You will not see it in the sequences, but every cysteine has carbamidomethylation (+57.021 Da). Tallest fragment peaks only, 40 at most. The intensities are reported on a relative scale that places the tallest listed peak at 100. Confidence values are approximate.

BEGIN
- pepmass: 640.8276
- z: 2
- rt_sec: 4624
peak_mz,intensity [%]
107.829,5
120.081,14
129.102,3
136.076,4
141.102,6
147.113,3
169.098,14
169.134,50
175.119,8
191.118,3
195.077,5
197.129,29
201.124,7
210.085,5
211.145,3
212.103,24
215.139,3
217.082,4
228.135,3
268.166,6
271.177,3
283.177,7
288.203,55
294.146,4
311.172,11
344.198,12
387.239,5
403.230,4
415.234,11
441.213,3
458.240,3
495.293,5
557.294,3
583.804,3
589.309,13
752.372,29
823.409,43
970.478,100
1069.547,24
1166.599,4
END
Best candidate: (+43.01)-APVFAYWDIR
Estimated probability: 75%
What each peak is: imm(F) 120.081, imm(Y) 136.076, int(PV-CO) 169.134, y_1 175.119, int(PV) 197.129, b_2 212.103, y_2-NH3 271.177, a_3 283.177, y_2 288.203, b_3 311.172, int(PVF) 344.198, y_3 403.230, int(PVFA) 415.234, b_4 458.240, y_9++ 583.804, y_4 589.309, y_5 752.372, y_6 823.409, y_7 970.478, y_8 1069.547, y_9 1166.599

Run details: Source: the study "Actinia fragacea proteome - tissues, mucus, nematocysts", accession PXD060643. Organism: Actinia fragacea. Proteome survey of the sea anemone Actinia fragacea, comparing the venomous nematocyst extract with four tissues (acrorhagi, tentacles, mesenteric filaments, column) and mucus secretion. Nematocysts were isolated from pooled tentacles of specimen batches, and tissues and mucus were dissected from three specimens, to catalogue toxins, antimicrobial peptides and other bioactive proteins. The peptides come from proteins digested with trypsin. Instrument: Q Exactive HF; fragmentation: HCD.